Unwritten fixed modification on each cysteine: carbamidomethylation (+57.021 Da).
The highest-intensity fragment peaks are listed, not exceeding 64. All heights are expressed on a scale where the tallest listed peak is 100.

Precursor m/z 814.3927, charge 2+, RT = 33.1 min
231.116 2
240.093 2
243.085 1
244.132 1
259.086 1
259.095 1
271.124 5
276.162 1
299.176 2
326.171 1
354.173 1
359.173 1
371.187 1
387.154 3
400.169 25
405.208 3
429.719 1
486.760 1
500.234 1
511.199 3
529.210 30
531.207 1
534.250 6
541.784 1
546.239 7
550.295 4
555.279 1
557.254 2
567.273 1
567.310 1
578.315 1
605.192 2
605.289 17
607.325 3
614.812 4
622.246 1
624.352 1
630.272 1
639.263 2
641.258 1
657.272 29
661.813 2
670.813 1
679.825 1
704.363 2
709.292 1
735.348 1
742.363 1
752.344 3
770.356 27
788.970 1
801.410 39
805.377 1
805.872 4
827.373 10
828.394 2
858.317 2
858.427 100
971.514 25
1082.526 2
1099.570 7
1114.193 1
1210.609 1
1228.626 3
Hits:
- [+27.9949]-ELEEQLGPVAEETR (90%)
Modifications: formylation on the N-terminus
Elemental formula: C68H110N18O28
Theoretical neutral mass: 1626.7737 Da
Precursor mass error: -1.7 ppm
Bonds covered: 10 of 13
From protein: Apolipoprotein E (Apoe, P08226)
Location: 87-100
Taxon: Mus musculus
Precursor neutral mass: 1626.771 Da
Stretches of unproven order: E1-E3, T13-R14
Fragment ions:
| m/z | ion |
|---|---|
| 276.162 | y2 |
| 387.154 | int EEQ |
| 400.169 | b3 |
| 405.208 | y3 |
| 429.719 | y8 2+ |
| 500.234 | int LEEQ |
| 511.199 | b4-H2O |
| 529.210 | b4 |
| 534.250 | y4 |
| 550.295 | y10 2+ |
| 605.289 | y5 |
| 614.812 | y11 2+ |
| 639.263 | b5-H2O |
| 657.272 | b5 |
| 670.813 | y12-NH3 2+ |
| 704.363 | y6 |
| 742.363 | a6 |
| 752.344 | b6-H2O |
| 770.356 | b6 |
| 801.410 | y7 |
| 805.872 | prec-NH3 2+ |
| 827.373 | b7 |
| 858.427 | y8 |
| 971.514 | y9 |
| 1099.570 | y10 |
| 1210.609 | y11-H2O |
| 1228.626 | y11 |

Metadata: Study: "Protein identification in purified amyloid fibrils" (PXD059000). The sample under study is from Mus musculus. The sample: health: AL amyloidosis; material: heart; extract: purified amyloid fibrils. The sample was digested using trypsin. Acquisition was done on timsTOF Pro 2.